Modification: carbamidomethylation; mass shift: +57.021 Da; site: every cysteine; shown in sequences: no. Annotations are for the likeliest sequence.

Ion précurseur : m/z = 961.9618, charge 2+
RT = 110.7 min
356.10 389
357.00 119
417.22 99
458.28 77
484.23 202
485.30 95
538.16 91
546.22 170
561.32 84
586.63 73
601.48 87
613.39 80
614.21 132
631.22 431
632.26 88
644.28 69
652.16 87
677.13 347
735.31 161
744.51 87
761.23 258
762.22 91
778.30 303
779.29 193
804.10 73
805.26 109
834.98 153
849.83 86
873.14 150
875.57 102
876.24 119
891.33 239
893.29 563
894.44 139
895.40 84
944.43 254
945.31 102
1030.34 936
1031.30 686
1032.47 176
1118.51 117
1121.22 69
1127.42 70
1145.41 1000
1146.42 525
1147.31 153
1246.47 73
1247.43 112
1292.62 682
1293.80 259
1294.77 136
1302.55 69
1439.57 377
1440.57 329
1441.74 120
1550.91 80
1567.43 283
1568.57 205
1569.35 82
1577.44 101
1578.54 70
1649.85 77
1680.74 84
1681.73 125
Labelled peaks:
* 417.22 = y4+
* 546.22 = y5+ +E
* 677.13 = y6+ +M
* 805.26 = y7+ +Q
* 1030.34 = y9+ +PQ
* 1145.41 = y10+ +D
* 1292.62 = y11+ +F
* 1439.57 = y12+ +F
* 1680.74 = y14+ +IQ
* 356.10 = b3+ +NQI
* 484.23 = b4+ +Q
* 631.22 = b5+ +F
* 778.30 = b6+ +F
* 893.29 = b7+ +D
* 1118.51 = b9+ +PQ
* 1246.47 = b10+ +Q
* 458.28 = y8-H2O++
* 1127.42 = y10-H2O+
* 613.39 = b5-H2O+
* 614.21 = b5-NH3+
* 761.23 = b6-NH3+
* 876.24 = b7-NH3+
* 357.00 = b3+ isotope
* 632.26 = b5+ isotope
* 762.22 = b6-NH3+ isotope
* 779.29 = b6+ isotope
* 894.44 = b7+ isotope
* 1031.30 = y9+ isotope
* 1146.42 = y10+ isotope
* 1293.80 = y11+ isotope
* 1440.57 = y12+ isotope
First choice: NQIQFFDPQQMEAAQK
Assignment confidence: high
Modifications: none; Elemental formula: C84H127N23O27S; Monoisotopic mass: 1921.8992 Da; Mass error: +5.1 ppm; Cleavages seen: 10 of 15; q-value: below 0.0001; Protein: Probable cyclic di-GMP phosphodiesterase PdeK (pdeK, P37649); Taxon: Escherichia coli

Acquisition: Sample organism: Escherichia coli. Experimental condition: material: cells. The proteins had been digested by trypsin. The spectra come from LTQ Orbitrap Elite, and fragmentation was by CID. MS2 resolution: low (0.5 m/z tolerance).